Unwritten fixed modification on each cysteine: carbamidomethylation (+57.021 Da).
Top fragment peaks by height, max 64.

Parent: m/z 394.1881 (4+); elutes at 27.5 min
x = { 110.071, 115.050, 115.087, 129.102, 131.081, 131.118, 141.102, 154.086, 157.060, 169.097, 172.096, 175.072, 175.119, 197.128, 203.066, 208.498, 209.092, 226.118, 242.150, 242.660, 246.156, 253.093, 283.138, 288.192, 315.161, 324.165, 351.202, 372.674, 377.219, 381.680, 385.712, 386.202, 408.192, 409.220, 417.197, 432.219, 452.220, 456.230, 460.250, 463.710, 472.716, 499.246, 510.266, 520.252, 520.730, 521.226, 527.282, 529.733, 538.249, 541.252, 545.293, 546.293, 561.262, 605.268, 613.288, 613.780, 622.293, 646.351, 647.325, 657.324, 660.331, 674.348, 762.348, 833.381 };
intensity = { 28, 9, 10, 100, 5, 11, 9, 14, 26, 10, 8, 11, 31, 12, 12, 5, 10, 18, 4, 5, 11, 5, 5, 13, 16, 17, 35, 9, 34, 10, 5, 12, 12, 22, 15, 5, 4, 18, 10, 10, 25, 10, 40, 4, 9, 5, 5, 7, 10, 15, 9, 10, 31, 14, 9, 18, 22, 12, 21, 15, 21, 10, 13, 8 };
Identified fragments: 175.12 (y1+ +R) | 246.16 (y2+ +A) | 409.22 (y3+ +Y) | 510.27 (y4+ +T) | 647.33 (y5+ +H) | 324.17 (y5++) | 762.35 (y6+ +D) | 381.68 (y6++) | 833.38 (y7+ +A) | 417.20 (y7++) | 538.25 (y9++ +NQ) | 622.29 (y11++ +PA) | 203.07 (b2+ +SD) | 499.25 (b5+ +KPA) | 613.29 (b6+ +N) | 315.16 (y5-H2O++) | 372.67 (y6-H2O++) | 408.19 (y7-H2O++) | 472.72 (y8-NH3++) | 529.73 (y9-NH3++) | 613.78 (y11-NH3++) | 175.07 (a2+) | 283.14 (int(PAN)) | 110.07 (immonium H)
Possible sequences:
1) SDKPANQADHTYAR, almost certain
Share of listed intensity explained: 40%
Source protein: Haloalkane dehalogenase (RAM_00970, A0A9R0NQB9)
Residues: 87-100
Organism: Amycolatopsis mediterranei
Order taken from the database: S1-D2, P4-A5

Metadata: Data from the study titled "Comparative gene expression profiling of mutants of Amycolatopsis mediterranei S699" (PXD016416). Biological source: Amycolatopsis mediterranei S699. The sample: material: cells. Digestion of the proteins employed trypsin. Run on Q Exactive.